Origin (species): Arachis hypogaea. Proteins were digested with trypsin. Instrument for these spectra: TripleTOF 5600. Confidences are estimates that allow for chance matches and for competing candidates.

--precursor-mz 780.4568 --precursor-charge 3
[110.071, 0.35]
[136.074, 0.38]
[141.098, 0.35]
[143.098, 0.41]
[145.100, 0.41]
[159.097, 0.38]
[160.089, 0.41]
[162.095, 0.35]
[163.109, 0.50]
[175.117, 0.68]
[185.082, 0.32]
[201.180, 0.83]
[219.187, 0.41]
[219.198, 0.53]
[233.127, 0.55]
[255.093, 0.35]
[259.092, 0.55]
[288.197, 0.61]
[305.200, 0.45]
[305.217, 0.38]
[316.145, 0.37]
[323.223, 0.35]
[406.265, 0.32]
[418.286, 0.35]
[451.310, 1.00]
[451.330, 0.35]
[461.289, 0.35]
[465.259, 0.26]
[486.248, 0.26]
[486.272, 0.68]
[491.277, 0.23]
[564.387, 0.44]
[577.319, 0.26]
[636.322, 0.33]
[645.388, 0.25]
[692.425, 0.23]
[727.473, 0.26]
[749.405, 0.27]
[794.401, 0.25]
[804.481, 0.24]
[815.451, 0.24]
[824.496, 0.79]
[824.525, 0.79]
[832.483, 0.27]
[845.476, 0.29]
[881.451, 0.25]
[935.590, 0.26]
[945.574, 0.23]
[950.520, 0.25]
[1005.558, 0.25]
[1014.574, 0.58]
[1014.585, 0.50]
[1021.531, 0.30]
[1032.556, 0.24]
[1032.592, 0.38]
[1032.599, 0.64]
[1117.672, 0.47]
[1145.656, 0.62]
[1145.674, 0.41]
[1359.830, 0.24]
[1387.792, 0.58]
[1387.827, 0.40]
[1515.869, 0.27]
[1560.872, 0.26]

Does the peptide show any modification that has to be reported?
Reportable modification: yes; an iTRAQ 8-plex tag on the N-terminus and an iTRAQ 8-plex tag on K14.

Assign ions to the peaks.
136.07	imm(Y)
451.31	y1+
645.39	y8-H2O++
727.47	y3+
815.45	b4-NH3+
824.53	y4+
832.48	b4+
945.57	b5+
1014.59	b6-H2O+
1032.60	b6+
1145.67	b7+
1387.83	b9+
1515.87	b10+

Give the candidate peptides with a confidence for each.
(+304.21)-RLEELSLLEQPYIK(+304.21), probability 99%

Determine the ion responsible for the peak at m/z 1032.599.
The signal at m/z 1032.599 corresponds to b6+, namely the first 6 residues (RLEELS), charge 1+.

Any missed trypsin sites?
The enzyme failed to cut after R1, giving a count of 1.

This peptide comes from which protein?
Elongation factor Ts, mitochondrial (EFTS, A0A444YZQ9), residues 902 to 915.

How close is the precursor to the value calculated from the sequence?
The error is -10.1 ppm, given a calculated m/z of 780.4647.